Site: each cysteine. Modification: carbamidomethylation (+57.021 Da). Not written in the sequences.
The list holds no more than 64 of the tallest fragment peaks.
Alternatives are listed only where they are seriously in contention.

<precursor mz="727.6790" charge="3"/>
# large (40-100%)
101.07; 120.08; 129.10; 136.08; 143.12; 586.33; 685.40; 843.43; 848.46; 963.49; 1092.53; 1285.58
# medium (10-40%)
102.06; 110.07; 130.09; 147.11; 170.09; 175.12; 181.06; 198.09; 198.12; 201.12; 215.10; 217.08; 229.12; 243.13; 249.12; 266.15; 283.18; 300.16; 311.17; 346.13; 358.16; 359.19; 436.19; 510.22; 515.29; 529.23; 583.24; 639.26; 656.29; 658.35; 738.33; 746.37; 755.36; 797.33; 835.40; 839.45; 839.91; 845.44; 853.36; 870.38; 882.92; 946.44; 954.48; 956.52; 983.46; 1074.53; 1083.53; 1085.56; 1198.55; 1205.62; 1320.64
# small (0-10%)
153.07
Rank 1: [+42.0106]-M[+15.9949]NLSEEVDLEDYVARPDK
Certainty: high
Modifications: acetylation on the N-terminus and oxidation on M1; Elemental formula: C92H145N23O36S; Monoisotopic mass: 2179.9943 Da; Species: Homo sapiens; Precursor neutral mass: 2180.015 Da; Stretches of unproven order: M1-L3, S4-V7, P16-D17
Ions assigned: imm(E) (102.06); y1-H2O (129.10); y1-NH3 (130.09); imm(Y) (136.08); y1 (147.11); int SEE (346.13); int EEV (358.16); y3 (359.19); y4 (515.29); y5 (586.33); y6 (685.40); y7 (848.46); y15(2+) (882.92); y8 (963.49); y9-H2O (1074.53); y9 (1092.53); y10 (1205.62); y11 (1320.64)

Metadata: Sample origin: Homo sapiens. The sample: material: liver tissue; method: LC-MS/MS, Q Exactive HF. Peptides were produced with trypsin as the protease. The experiment used HCD for fragmentation.